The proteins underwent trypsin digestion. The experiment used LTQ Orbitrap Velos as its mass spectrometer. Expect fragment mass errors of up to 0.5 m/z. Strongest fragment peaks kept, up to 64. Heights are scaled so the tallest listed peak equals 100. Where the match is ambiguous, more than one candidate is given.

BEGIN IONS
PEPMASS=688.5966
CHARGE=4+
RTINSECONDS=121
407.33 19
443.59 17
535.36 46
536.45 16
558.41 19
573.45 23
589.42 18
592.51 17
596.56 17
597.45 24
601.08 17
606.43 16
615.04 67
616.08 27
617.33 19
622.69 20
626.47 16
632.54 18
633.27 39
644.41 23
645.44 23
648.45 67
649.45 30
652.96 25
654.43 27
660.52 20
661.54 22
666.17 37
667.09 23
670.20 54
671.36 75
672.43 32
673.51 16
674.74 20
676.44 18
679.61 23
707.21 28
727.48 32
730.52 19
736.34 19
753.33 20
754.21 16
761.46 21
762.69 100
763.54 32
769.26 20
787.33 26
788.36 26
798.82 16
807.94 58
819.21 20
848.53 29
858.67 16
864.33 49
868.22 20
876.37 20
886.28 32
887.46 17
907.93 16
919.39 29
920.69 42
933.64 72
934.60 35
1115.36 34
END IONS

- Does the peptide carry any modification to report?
  Yes. Mods: oxidation on M24.

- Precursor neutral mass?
  Evaluating 4 × (m/z − 1.00728) gives 2750.357 Da.

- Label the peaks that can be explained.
  407.33 = y(3) +M(+15.99)LK, 535.36 = y(4) +Q, 648.45 = y(5) +L, 761.46 = y(6) +I, 848.53 = y(7) +S, 762.69 = y(14)^2+, 819.21 = y(15)^2+ +L, 933.64 = y(17)^2+ +ND, 633.27 = b(6), 787.33 = b(8) +PG, 886.28 = b(9) +V, 1115.36 = b(11) +ND, 807.94 = b(16)-H2O^2+, 536.45 = y(4) M+1, 649.45 = y(5) M+1, 887.46 = b(9) M+1

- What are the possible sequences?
  EASTDEPGVNDLFTVGTVASILQM(+15.99)LK
Chance of being right: 99%
Next best: none close

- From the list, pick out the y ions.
  y3, y4, y5, y6, y7, y14, y15 and y17.

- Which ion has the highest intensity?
  m/z 762.69, ion y(14)^2+, the last 14 residues (FTVGTVASILQMLK), charge 2+.

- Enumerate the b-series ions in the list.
  b6, b8, b9 and b11.